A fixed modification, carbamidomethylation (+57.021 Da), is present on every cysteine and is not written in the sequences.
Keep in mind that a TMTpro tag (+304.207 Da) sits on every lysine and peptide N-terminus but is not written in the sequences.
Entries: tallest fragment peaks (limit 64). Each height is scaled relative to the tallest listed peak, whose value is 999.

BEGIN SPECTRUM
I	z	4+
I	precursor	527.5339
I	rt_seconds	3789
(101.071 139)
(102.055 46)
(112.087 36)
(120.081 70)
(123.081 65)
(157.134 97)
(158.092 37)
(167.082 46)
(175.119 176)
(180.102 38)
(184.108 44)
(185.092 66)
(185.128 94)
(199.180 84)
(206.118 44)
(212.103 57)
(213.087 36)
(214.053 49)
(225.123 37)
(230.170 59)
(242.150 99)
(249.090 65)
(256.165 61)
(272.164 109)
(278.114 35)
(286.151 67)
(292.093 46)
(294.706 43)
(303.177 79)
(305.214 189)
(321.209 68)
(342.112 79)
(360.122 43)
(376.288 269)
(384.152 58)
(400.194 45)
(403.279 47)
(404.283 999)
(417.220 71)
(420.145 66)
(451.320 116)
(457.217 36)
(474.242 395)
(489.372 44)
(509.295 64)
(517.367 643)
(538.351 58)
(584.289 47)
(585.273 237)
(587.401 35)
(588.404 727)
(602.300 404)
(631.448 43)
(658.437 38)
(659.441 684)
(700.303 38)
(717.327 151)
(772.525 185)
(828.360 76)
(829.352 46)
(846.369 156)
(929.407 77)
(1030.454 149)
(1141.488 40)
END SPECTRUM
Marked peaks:
ion	m/z
y1	175.119
y2	303.177
y3	417.220
y4	474.242
y5	602.300
y6	717.327
y7	846.369
b1	404.283
b2	517.367
b3	588.404
b4	659.441
b5	772.525
y1-NH3	158.092
y2-NH3	286.151
y3-NH3	400.194
y4-NH3	457.217
y5-NH3	585.273
y6-NH3	700.303
y7-H2O	828.360
y8-CH4SO	929.407
y9-CH4SO	1030.454
a1	376.288
a2	489.372
a4	631.448
internal IA-CO	157.134
internal IA	185.128
internal LQ	242.150
internal TM(ox)	249.090
internal IAA	256.165
imm(Q)	101.071
imm(E)	102.055
imm(R-NH3)	112.087
cleaved tag	305.214
Interpretation: VIAALLQTM(ox)EDQGNQR
Confidence in the match: 0.99
Alternatives: none
Modifications: oxidation on M9 | Molecular formula: C82[13C]7H152N24[15N]2O30S | Calculated mass: 2106.1064 Da | Precursor mass error: +0.0 ppm | Bond coverage: 12 of 15 | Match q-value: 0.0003 | Protein match: Importin-5 (IPO5, O00410) | Residues: 442-457 | Stretches of unproven order: L6-M9

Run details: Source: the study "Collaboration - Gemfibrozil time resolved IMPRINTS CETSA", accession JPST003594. The material is from Homo sapiens. Recorded for this sample: strain: PC3; fraction: 18. Cleavage enzyme: trypsin. Measured on Q Exactive (HCD).